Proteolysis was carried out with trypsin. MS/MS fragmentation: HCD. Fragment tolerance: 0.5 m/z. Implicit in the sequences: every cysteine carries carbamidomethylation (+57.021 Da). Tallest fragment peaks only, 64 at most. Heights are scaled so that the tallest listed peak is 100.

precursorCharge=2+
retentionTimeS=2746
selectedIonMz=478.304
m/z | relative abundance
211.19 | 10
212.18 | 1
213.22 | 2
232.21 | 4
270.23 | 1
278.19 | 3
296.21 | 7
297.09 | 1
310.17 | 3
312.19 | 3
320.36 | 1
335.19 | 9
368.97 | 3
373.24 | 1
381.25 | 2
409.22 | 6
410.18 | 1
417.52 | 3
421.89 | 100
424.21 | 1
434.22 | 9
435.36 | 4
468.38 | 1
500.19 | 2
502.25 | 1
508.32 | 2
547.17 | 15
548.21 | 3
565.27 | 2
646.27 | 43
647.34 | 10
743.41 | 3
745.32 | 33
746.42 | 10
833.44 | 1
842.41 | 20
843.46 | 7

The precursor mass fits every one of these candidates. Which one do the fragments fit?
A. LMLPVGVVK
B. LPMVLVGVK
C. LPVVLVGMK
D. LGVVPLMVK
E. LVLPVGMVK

Answer: C, LPVVLVGMK. Matched b and y ions by option: 2 for A, 5 for B, 12 for C, 4 for D and 5 for E.

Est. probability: 0.99
Fragment assignments: [(211.19, "b2"), (278.19, "y2"), (310.17, "b3"), (335.19, "y3"), (381.25, "a4"), (409.22, "b4"), (410.18, "b4 13C"), (421.89, "y8^2"), (434.22, "y4"), (547.17, "y5"), (548.21, "y5 13C"), (646.27, "y6"), (647.34, "y6 13C"), (745.32, "y7"), (746.42, "y7 13C"), (842.41, "y8"), (843.46, "y8 13C")]